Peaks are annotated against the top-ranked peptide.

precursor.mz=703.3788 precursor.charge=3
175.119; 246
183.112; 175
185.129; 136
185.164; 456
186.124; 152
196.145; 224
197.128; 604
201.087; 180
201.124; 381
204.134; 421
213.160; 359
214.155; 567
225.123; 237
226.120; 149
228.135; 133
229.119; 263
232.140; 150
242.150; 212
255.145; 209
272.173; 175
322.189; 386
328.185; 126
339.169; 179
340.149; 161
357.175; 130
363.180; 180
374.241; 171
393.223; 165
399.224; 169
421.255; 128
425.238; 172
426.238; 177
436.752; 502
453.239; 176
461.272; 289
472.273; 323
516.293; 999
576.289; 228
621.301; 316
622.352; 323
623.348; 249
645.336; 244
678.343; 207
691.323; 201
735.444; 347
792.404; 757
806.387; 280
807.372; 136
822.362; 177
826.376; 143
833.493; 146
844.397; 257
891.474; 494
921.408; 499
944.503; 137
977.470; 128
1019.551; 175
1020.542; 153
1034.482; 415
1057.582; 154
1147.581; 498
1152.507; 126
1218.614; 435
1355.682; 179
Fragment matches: 204.134 = y2 +GK, 374.241 = y4 +GL, 461.272 = y5 +S, 621.301 = y6 +C(+57.02), 806.387 = y8 +NA, 921.408 = y9 +D, 1034.482 = y10 +I, 1147.581 = y11 +L, 1218.614 = y12 +A, 1355.682 = y13 +H, 678.343 = y13(2+), 242.150 = b2 +QL, 357.175 = b3 +D, 186.124 = y2-18, 225.123 = b2-17, 339.169 = b3-18, 340.149 = b3-17, 453.239 = b4-17, 622.352 = b6-18, 623.348 = b6-17, 735.444 = b7-18, 436.752 = b8-18(2+), 472.273 = b9-18(2+), 214.155 = a2, 185.129 = AL internal, 185.164 = LV-28 internal, 201.124 = LD-28 internal, 213.160 = LV internal, 228.135 = GLG internal, 229.119 = LD internal, 322.189 = ALH internal, 328.185 = DLV internal, 393.223 = ALHA internal, 399.224 = DLVA internal, 421.255 = VALH internal
Best hit: QLDLVALHALIDNAC(+57.02)SGLGK
Confidence: 99%
Theoretical neutral mass: 2107.1096 Da
Explained intensity: 58%
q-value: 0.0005
Protein: Ribonucleoside-diphosphate reductase (nrdA, Q1LIR6)
Position in protein: 166-185
Specificity: one end was not made by the enzyme
Order taken from the database: Q1-L2, L4-L7, N13-A14, G17-L18, G19-K20

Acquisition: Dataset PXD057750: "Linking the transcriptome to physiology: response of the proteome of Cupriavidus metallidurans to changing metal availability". Sampled organism(s): Cupriavidus metallidurans CH34. Sample conditions: medium: Tris-buffered mineral salt medium with sodium gluconate. Proteolysis was carried out with trypsin. Instrument and fragmentation method: Orbitrap Exploris 480, HCD.